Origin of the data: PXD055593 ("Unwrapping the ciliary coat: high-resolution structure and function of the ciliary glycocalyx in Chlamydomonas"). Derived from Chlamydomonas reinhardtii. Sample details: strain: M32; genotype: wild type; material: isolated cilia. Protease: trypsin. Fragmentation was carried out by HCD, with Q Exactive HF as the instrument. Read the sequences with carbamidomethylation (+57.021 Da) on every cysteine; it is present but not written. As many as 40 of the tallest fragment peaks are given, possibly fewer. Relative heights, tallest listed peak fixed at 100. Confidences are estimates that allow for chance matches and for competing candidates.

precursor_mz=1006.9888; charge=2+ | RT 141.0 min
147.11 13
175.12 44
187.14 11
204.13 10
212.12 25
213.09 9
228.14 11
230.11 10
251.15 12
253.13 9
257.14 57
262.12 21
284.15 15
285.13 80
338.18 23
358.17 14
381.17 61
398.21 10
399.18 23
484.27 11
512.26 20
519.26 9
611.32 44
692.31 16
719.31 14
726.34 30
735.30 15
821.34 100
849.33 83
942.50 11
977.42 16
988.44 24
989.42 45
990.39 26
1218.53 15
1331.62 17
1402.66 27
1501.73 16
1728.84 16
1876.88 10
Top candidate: HFNLVAITEFDDATYTR
ID confidence: confident
PTMs: none | Chemical formula: C91H133N23O29 | Bonds covered: 9 of 16 | Protein match: Dynein axonemal heavy chain 7 (CHLRE_05g244250v5, A0A2K3DSC5) | Location: 2392-2408
Fragment ions: 175.12 = y_1 | 228.14 = NL internal | 257.14 = a_2 | 262.12 = FN internal | 285.13 = b_2 | 381.17 = b_3-H2O | 399.18 = b_3 | 484.27 = a_4 | 512.26 = b_4 | 611.32 = y_5 | 726.34 = y_6 | 988.44 = y_8 | 1218.53 = y_10 | 1331.62 = y_11 | 1402.66 = b_12 | 1501.73 = y_13 | 1728.84 = y_15